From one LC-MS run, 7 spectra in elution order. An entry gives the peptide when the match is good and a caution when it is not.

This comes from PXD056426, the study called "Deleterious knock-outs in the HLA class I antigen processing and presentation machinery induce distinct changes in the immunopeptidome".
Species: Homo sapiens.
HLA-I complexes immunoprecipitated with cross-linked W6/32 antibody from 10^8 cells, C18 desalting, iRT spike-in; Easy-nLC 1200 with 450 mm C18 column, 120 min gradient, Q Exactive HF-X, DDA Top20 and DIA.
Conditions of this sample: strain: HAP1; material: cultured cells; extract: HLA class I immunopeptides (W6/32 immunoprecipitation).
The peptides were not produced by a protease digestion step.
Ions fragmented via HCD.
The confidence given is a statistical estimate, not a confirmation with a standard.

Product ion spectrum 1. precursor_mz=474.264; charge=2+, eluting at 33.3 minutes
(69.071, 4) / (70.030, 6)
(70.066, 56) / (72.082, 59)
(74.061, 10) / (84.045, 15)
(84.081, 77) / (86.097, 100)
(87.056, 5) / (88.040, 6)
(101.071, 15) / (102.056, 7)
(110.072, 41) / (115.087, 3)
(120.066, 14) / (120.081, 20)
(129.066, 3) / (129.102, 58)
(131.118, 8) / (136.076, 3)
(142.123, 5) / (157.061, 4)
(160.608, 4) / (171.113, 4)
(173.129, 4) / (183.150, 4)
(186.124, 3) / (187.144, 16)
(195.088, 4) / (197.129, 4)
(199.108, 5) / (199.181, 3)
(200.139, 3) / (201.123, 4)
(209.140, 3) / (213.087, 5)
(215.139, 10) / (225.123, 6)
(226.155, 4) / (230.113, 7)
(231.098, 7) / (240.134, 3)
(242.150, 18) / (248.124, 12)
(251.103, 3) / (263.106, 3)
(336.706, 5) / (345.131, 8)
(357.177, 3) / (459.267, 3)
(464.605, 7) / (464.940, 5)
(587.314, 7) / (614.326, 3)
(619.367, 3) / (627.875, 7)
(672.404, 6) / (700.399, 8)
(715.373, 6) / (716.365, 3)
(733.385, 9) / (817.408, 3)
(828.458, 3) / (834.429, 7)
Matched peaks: none made
Match: no peptide assigned
Measured neutral mass: 946.513 Da

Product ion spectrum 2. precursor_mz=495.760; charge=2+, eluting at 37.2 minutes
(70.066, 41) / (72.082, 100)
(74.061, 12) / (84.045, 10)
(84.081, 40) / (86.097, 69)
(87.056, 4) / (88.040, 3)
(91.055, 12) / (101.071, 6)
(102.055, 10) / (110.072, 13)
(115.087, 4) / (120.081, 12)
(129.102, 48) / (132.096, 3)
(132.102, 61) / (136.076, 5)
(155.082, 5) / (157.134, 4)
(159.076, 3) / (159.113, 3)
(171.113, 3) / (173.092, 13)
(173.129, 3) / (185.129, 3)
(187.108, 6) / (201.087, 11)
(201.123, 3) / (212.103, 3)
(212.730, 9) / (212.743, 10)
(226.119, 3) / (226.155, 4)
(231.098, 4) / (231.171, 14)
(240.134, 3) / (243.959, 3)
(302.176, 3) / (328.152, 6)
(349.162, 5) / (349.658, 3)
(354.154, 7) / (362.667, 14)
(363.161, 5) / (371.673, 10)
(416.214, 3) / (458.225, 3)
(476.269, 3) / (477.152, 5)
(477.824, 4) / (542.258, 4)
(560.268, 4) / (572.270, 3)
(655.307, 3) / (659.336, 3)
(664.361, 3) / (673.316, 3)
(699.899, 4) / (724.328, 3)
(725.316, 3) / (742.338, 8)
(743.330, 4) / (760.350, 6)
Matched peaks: 132.102 is y1+, 231.171 is y2+, 201.087 is b2+, 458.225 is b4+, 572.270 is b5+, 673.316 is b6+, 760.350 is b7+, 655.307 is b6-H2O+, 742.338 is b7-H2O+, 371.673 is b7-H2O++, 173.092 is a2+, 159.113 is SV-CO internal, 187.108 is SV internal, 72.082 is imm. V, 74.061 is imm. T, 84.045 is imm. E-H2O, 84.081 is imm. K-NH3, 86.097 is imm. L/I, 87.056 is imm. N, 102.055 is imm. E
Match: AEKENTSVL
How sure: fairly confident, 95%
Other possibilities: none
Elemental formula: C41H71N11O17 | Cleavages seen: 6 of 8 | Protein match: Transcription initiation factor TFIID subunit 8 (TAF8, Q7Z7C8) | Organism: Homo sapiens | Measured neutral mass: 989.505 Da

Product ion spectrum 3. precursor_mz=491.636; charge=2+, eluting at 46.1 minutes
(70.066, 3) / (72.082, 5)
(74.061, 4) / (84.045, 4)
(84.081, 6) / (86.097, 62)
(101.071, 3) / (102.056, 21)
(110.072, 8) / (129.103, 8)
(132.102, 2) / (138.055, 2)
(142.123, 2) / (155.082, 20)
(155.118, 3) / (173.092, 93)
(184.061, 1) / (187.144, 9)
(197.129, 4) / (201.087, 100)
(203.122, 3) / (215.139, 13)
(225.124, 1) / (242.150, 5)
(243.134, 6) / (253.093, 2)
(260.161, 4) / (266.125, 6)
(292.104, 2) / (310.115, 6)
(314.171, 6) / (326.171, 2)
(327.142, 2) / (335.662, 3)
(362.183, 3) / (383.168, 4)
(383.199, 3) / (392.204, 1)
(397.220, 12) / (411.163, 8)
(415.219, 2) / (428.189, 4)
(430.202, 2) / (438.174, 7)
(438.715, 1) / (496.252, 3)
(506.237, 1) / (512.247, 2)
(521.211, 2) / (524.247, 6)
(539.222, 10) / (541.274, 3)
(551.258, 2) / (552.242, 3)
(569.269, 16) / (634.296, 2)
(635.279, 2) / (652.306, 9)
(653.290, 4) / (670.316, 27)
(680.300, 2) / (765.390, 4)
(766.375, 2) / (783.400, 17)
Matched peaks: none made
Match: unidentified
Measured neutral mass: 981.257 Da

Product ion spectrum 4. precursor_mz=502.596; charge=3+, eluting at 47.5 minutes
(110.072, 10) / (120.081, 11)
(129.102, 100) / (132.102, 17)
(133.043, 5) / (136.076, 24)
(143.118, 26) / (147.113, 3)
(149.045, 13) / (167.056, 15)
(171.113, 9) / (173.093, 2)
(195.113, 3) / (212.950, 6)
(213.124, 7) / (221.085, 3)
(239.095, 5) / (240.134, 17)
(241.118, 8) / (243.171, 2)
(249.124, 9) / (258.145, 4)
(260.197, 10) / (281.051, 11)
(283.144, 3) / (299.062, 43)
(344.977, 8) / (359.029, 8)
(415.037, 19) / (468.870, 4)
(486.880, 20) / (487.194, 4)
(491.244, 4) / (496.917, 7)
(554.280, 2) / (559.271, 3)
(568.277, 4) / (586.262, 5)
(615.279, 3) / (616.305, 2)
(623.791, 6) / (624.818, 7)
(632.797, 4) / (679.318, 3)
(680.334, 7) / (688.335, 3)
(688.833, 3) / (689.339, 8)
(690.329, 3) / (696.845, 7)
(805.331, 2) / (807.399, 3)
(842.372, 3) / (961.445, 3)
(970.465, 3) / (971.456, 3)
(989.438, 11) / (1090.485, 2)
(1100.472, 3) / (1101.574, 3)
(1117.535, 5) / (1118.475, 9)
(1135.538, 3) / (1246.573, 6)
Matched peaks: 132.102 is y1+, 260.197 is y2+, 624.818 is y9++, 689.339 is y10++, 258.145 is b2+, 568.277 is b4+, 1117.535 is b8+, 559.271 is b8++, 1246.573 is b9+, 623.791 is b9++, 243.171 is y2-NH3+, 616.305 is y9-NH3++, 680.334 is y10-H2O++, 240.134 is b2-H2O+, 241.118 is b2-NH3+, 615.279 is b9-NH3++, 496.917 is precursor-NH3+++, 120.081 is imm. F, 136.076 is imm. Y
Match: KEFYTREYEKL
How sure: confident, 99%
Other possibilities: none
Elemental formula: C70H104N16O21 | Cleavages seen: 6 of 10 | Protein match: Microtubule-associated tumor suppressor 1 (MTUS1, Q9ULD2) | Organism: Homo sapiens | Measured neutral mass: 1504.766 Da

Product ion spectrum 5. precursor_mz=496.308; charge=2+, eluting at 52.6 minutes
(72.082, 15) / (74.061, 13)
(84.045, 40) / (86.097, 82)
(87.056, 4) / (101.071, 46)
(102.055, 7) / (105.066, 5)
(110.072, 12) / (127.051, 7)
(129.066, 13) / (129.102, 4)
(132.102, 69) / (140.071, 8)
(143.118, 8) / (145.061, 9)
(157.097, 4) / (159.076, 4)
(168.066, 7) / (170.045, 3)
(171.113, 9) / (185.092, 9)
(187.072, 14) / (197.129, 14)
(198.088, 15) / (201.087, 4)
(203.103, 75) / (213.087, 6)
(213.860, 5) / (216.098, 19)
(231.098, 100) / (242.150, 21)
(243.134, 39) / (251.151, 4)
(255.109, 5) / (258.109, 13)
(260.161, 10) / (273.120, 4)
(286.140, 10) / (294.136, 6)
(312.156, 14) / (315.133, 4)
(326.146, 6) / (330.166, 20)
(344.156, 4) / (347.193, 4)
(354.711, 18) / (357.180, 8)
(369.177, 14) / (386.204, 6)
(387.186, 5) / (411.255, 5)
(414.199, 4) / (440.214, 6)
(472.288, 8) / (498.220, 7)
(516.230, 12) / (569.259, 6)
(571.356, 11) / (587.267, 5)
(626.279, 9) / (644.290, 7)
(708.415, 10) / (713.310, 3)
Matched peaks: none made
Match: unassigned
Measured neutral mass: 990.601 Da

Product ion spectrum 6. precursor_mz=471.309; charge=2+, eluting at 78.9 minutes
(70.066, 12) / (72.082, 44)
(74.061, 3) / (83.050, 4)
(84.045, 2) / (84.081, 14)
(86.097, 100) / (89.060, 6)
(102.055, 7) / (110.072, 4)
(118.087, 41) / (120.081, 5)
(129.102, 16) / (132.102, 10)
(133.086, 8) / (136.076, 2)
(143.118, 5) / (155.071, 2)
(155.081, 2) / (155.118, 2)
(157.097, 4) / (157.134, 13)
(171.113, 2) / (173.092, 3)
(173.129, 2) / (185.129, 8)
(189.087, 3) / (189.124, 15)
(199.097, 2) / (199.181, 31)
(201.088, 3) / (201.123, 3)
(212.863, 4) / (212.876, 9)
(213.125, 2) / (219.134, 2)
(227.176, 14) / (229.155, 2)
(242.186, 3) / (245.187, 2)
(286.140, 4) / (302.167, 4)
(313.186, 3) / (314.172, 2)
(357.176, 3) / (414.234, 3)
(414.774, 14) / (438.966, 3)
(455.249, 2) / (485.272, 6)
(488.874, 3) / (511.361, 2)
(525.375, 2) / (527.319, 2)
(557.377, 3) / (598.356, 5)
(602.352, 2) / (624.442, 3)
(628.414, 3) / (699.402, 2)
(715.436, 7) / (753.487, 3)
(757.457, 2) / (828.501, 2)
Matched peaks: 118.087 is y1+, 189.124 is y2+, 602.352 is y6+, 715.436 is y7+, 227.176 is b2+, 525.375 is b5+, 624.442 is b6+, 753.487 is b7+, 171.113 is y2-H2O+, 199.181 is a2+, 129.102 is GV-CO internal, 157.097 is GV internal, 173.092 is EA-CO internal, 201.088 is EA internal, 242.186 is LK internal, 286.140 is GVE internal, 357.176 is GVEA internal, 414.234 is KGVE internal, 72.082 is imm. V, 84.045 is imm. E-H2O, 84.081 is imm. K-NH3, 86.097 is imm. L/I, 102.055 is imm. E
Match: LLLKGVEAV
How sure: fairly confident, 90%
Other possibilities: none
Elemental formula: C44H80N10O12 | Cleavages seen: 6 of 8 | Protein match: Probable ATP-dependent RNA helicase DDX41 (DDX41, Q9UJV9) | Organism: Homo sapiens | Measured neutral mass: 940.603 Da

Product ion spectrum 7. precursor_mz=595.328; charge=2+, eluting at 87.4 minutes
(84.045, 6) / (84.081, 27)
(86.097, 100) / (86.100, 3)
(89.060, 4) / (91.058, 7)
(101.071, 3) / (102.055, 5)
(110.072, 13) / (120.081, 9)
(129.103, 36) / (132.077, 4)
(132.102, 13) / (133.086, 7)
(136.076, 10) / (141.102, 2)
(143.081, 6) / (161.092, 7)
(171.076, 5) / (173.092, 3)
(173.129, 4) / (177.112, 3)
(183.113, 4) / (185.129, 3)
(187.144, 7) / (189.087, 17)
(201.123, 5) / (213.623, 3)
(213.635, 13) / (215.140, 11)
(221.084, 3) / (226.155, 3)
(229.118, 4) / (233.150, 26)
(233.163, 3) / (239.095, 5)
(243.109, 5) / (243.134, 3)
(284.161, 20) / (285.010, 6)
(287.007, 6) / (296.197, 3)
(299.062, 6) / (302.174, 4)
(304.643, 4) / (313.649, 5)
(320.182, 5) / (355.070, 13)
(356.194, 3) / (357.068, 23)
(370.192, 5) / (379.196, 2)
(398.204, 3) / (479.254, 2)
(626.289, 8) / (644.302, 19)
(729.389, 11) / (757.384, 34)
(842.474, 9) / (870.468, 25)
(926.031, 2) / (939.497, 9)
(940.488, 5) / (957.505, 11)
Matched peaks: none made
Match: unidentified
Measured neutral mass: 1188.641 Da